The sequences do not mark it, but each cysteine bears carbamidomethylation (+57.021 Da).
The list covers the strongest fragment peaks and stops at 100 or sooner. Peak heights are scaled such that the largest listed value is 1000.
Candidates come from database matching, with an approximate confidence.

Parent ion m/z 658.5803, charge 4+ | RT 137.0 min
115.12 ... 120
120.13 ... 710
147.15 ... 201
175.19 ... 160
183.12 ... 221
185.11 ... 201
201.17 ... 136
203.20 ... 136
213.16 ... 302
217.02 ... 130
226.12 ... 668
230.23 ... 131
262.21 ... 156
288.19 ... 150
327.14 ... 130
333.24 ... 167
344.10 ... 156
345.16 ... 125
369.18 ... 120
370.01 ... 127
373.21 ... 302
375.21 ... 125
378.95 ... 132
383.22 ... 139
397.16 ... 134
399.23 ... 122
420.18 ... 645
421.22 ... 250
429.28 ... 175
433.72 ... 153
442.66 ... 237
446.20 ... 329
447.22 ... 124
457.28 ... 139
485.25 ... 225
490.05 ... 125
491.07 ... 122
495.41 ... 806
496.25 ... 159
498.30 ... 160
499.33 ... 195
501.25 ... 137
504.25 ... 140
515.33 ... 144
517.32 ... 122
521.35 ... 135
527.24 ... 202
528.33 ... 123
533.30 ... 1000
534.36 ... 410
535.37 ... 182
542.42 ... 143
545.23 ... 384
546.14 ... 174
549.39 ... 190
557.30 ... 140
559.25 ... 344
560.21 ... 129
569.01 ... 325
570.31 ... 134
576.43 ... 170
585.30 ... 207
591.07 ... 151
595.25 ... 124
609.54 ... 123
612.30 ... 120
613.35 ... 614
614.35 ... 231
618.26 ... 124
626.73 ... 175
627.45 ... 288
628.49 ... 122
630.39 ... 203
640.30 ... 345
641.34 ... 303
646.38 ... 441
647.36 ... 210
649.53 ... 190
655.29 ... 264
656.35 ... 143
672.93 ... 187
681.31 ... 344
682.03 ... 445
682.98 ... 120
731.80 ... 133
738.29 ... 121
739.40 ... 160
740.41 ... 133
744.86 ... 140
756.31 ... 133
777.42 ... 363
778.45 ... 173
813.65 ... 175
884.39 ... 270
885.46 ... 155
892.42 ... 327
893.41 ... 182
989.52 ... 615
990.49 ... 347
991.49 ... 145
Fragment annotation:
120.13 → Imm-F
175.19 → y1
262.21 → y2
333.24 → y3
420.18 → y4
421.22 → y4 13C
442.66 → b8(2+)
495.41 → y9(2+)
499.33 → b9(2+)
515.33 → y5-18
533.30 → y5
534.36 → y5 13C
569.01 → y10(2+)
585.30 → b11(2+)
646.38 → y6
647.36 → y6 13C
655.29 → b6
656.35 → b6 13C
681.31 → y12(2+)
731.80 → y13(2+)
738.29 → b7-18
756.31 → b7
777.42 → y7
778.45 → y7 13C
884.39 → b8
885.46 → b8 13C
892.42 → y8
893.41 → y8 13C
989.52 → y9
990.49 → y9 13C
Match: GHNGW(kyn)VTQIATTPQFPDMILSASR, probability 80% / anything else, probability 20%
Observed mass: 2630.292 Da

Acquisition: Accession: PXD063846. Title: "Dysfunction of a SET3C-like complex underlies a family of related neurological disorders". The sample originates from Mus musculus. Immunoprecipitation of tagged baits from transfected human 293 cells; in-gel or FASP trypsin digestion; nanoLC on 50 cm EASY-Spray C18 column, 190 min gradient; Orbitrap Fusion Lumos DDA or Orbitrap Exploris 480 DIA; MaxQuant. Cleavage enzyme: trypsin. The method of fragmentation was HCD. Fragment masses are of low resolution, good to about 0.5 m/z.